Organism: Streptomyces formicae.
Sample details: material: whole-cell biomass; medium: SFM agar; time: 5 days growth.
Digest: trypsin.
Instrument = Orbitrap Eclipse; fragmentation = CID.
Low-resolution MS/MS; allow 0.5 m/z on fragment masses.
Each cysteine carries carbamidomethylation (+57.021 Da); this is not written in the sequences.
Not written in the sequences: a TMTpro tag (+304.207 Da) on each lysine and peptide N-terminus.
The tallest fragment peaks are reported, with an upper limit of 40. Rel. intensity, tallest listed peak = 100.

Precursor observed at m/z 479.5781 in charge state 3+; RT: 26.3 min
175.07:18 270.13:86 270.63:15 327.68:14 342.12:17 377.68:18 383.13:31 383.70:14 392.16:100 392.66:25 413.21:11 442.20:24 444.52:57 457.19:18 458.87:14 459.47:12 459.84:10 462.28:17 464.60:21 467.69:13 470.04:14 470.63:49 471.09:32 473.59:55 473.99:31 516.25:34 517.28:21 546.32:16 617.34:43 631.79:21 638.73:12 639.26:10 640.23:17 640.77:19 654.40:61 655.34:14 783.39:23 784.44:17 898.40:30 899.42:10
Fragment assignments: 392.16 = y_6^2 or b_4^2, 270.13 = y_4^2, 654.40 = y_5 or b_3, 473.59 = parent-H2O^3, 383.13 = b_4-H2O^2 or y_6-H2O^2, 898.40 = y_7 or b_5, 783.39 = y_6 or b_4, 631.79 = b_8^2, 175.07 = y_1, 327.68 = y_5^2
Interpretation: YADEDHARR (0.99)
Mods: only the fixed ones; Formula: C54[13C]7H94N18[15N]2O20; Calculated mass: 1435.7129 Da; Explained intensity: 41%; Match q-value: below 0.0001; From protein: Chaperone protein DnaK (dnaK, A0A291QBS4); Position in protein: 493-501; Organism: Streptomyces formicae; Precursor neutral mass: 1435.712 Da; Order not shown by the fragments: Y1-E4, H6-R8